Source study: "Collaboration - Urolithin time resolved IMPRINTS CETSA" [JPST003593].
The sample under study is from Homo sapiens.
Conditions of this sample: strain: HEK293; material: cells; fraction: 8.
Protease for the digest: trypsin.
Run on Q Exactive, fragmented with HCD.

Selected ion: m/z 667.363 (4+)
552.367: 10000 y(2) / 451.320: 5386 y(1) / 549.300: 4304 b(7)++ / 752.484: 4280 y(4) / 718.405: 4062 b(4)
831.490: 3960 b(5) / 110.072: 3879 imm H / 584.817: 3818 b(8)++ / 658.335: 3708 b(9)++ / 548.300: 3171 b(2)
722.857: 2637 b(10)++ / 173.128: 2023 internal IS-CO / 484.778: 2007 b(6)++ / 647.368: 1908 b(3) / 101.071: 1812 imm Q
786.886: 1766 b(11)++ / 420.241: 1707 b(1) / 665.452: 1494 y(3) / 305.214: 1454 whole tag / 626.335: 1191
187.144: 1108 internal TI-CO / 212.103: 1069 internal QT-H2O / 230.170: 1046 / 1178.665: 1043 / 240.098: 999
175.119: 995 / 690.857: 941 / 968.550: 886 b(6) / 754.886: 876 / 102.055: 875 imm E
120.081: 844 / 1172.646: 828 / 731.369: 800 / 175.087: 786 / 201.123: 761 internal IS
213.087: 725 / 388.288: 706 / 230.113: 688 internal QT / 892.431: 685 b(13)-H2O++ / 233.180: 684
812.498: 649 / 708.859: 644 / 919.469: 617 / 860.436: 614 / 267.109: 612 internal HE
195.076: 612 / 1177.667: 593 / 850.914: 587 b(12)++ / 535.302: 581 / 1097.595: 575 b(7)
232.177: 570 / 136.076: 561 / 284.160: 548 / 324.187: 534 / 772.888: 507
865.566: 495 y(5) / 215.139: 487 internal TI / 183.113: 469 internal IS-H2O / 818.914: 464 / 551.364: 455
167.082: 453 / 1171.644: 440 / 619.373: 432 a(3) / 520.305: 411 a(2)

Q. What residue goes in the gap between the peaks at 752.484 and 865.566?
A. Observed 113.082, residue mass 113.084, matched to leucine or isoleucine (L/I).

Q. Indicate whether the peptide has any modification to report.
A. Yes. Present: a TMTpro tag on the N-terminus, oxidation on M9 and a TMTpro tag on K18.

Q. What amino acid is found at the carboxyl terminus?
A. Residue: lysine (K).

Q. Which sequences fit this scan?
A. [TMTpro]-DQVAIHEAM[Oxidation]EQQTISITK[TMTpro]
Match probability: 0.99

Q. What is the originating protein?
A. DNA replication licensing factor MCM6 (MCM6, Q14566), residues 469 to 486.

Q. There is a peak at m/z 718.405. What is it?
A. Identity of m/z 718.405: b(4) - the first 4 residues (DQVA), charge 1+.

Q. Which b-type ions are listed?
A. b1, b2, b3, b4, b5, b6, b7, b8, b9, b10, b11 and b12.